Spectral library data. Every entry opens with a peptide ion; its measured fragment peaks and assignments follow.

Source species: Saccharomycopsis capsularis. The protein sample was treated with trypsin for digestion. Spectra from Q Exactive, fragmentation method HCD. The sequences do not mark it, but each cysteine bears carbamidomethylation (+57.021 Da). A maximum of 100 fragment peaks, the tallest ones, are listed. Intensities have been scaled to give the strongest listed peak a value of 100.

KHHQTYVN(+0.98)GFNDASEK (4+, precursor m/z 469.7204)
> {101.071, 2%} = Q immonium
> {102.055, 3%} = E immonium
> {103.054, 5%}
> {110.071, 9%} = H immonium
> {112.088, 2%}
> {112.112, 6%}
> {113.169, 2%}
> {120.080, 100%} = F immonium
> {129.102, 26%} = y1-H2O
> {130.086, 19%} = y1-NH3
> {136.075, 21%} = Y immonium
> {141.065, 3%} = internal-AS-H2O
> {145.060, 6%}
> {147.112, 24%} = y1
> {159.077, 3%} = internal-AS
> {159.091, 2%}
> {168.174, 9%}
> {169.096, 2%}
> {169.133, 2%}
> {177.101, 2%}
> {181.097, 2%}
> {181.242, 2%}
> {187.070, 3%} = internal-DA
> {189.086, 3%} = internal-SE-CO
> {191.116, 4%}
> {197.128, 2%}
> {200.679, 2%}
> {201.123, 2%}
> {204.134, 3%}
> {207.079, 4%}
> {217.081, 4%} = internal-SE
> {230.076, 4%} = internal-ND
> {231.123, 5%}
> {235.073, 2%}
> {235.144, 4%}
> {237.122, 3%} = internal-TY-CO
> {239.097, 3%}
> {240.133, 4%}
> {244.166, 2%}
> {256.378, 2%}
> {258.144, 8%} = y2-H2O
> {262.119, 3%} = internal-FN
> {265.117, 3%} = internal-TY
> {267.096, 2%}
> {275.125, 3%} = y5^2
> {276.154, 4%} = y2
> {357.185, 3%}
> {363.185, 15%} = y3
> {380.680, 3%}
> {384.199, 4%}
> {389.191, 7%} = b6-H2O^2
> {389.685, 3%} = b6-NH3^2
> {398.196, 6%} = b6^2
> {402.690, 3%}
> {403.219, 2%} = b3
> {416.211, 3%} = y4-H2O
> {433.731, 5%}
> {434.226, 11%} = y4
> {437.189, 2%}
> {439.216, 2%} = b7-NH3^2
> {447.732, 8%} = b7^2
> {448.225, 3%}
> {503.562, 2%}
> {505.237, 3%} = b8^2
> {533.756, 5%} = b9^2
> {534.250, 3%} = b14^3
> {549.251, 9%} = y5
> {563.713, 2%}
> {567.413, 2%}
> {607.784, 3%}
> {646.263, 8%} = y6-NH3
> {653.634, 2%}
> {663.291, 8%} = y6
> {686.246, 2%}
> {704.397, 4%}
> {730.424, 2%}
> {795.383, 3%} = b6
> {843.945, 3%}
> {894.454, 4%} = b7
ID confidence: 95%